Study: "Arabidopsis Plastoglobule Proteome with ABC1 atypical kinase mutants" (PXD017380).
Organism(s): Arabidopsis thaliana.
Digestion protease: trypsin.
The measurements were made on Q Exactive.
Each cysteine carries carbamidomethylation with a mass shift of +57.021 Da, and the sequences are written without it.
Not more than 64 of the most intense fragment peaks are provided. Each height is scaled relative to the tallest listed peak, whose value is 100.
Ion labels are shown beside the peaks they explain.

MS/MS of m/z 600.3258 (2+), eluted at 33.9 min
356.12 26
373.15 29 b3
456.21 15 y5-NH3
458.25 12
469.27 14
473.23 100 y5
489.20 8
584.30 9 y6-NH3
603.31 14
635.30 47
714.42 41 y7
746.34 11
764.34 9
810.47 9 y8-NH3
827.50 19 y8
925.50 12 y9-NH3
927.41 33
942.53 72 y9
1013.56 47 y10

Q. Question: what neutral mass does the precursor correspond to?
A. 1198.637 Da, from (m/z − 1.00728) × 2.

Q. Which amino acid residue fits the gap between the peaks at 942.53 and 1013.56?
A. Observed 71.03, residue mass 71.04, matched to alanine (A).

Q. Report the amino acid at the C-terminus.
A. Asparagine, written N.

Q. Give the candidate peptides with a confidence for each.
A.
1. WADIIKPGSVN: 99%

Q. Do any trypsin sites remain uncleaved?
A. Missed cleavages: none.

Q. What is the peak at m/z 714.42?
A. What appears at m/z 714.42 is y7, namely the last 7 residues (IKPGSVN), charge 1+.

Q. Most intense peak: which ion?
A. m/z 473.23: y5, the last 5 residues (PGSVN), charge 1+.

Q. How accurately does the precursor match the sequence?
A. By calculation the m/z is 600.3246, which means an error of +2.0 ppm.